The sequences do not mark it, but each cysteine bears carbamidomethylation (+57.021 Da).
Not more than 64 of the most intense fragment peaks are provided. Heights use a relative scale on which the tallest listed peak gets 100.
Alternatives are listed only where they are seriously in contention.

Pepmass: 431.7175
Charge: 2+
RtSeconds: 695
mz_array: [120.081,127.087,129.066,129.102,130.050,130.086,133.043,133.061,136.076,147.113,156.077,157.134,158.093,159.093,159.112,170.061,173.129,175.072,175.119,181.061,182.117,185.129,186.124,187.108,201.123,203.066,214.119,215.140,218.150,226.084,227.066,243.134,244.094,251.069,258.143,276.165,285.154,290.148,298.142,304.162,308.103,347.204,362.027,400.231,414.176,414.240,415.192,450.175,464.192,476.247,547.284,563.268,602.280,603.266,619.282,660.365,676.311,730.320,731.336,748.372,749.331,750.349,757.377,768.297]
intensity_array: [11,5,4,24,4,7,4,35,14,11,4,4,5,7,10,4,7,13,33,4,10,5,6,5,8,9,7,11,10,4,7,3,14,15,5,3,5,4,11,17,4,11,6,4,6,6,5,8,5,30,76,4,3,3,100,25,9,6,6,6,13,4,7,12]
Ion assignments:
y1 175.12
y2 276.17
y3 347.20
y4 476.25
y5 547.28
y6 660.37
b2 203.07
y1-NH3 158.09
b3-H2O 298.14
a2 175.07
ID: DSLAEATR [99%]
Cleavages seen: 6 of 7 | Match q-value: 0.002 | From protein: Rho family-interacting cell polarization regulator 1 (RIPOR1, Q6ZS17) | Observed mass: 861.420 Da | Residues the ladder does not order: D1-S2

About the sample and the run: This one is from Homo sapiens. Sample conditions: material: laser-microdissected glomeruli (FFPE kidney biopsy). Enzyme: trypsin.